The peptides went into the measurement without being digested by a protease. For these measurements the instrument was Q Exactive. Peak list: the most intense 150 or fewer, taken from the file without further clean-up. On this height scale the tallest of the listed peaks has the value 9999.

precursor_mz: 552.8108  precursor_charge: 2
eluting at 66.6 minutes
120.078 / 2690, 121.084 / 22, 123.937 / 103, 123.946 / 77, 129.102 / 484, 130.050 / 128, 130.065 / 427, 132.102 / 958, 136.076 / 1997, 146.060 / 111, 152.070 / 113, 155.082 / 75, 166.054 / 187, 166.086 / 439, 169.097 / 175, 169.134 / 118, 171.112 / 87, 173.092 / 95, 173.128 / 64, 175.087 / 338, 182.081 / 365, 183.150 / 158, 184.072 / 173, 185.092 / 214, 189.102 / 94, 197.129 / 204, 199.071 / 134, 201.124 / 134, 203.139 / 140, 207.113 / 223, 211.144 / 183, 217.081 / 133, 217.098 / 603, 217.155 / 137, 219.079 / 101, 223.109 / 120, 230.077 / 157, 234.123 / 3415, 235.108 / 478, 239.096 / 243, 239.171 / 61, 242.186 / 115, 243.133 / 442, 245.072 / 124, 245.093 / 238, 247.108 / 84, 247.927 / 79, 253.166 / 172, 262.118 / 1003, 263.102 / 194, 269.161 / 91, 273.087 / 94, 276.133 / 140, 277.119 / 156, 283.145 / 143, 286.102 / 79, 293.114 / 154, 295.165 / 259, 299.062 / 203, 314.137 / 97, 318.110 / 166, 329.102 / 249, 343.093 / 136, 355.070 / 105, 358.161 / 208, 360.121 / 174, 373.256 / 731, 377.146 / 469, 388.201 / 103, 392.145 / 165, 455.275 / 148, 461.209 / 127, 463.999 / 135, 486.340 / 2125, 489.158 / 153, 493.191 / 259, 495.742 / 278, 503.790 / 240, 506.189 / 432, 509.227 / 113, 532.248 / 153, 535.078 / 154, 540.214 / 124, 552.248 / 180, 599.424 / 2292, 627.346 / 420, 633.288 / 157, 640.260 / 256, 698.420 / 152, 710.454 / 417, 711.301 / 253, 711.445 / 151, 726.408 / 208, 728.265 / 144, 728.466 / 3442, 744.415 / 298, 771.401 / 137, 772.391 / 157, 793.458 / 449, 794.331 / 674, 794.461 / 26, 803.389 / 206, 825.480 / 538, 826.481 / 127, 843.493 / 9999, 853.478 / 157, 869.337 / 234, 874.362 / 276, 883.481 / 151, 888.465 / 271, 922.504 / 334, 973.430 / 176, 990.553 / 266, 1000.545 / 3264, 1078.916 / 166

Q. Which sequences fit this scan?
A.
* NFDEILRVV (99%)

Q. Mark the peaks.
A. 217.16: y(2); 234.12: a(2); 235.11: int(FD-CO); 243.13: int(EI); 245.09: b(2)-NH3; 262.12: b(2); 263.10: int(FD); 358.16: int(DEI); 360.12: b(3)-NH3; 373.26: y(3); 377.15: b(3); 392.15: int(FDE); 486.34: y(4); 489.16: b(4)-NH3; 506.19: b(4); 599.42: y(5); 710.45: y(6)-H2O; 711.45: y(6)-NH3; 728.47: y(6); 825.48: y(7)-H2O; 826.48: y(7)-H2O 13C; 843.49: y(7); 888.47: b(7); 990.55: y(8)

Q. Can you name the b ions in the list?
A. b2, b3, b4 and b7.

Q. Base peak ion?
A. Peak m/z 843.493 -> y(7): the last 7 residues (DEILRVV), charge 1+.

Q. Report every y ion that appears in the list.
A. y2, y3, y4, y5, y6, y7 and y8.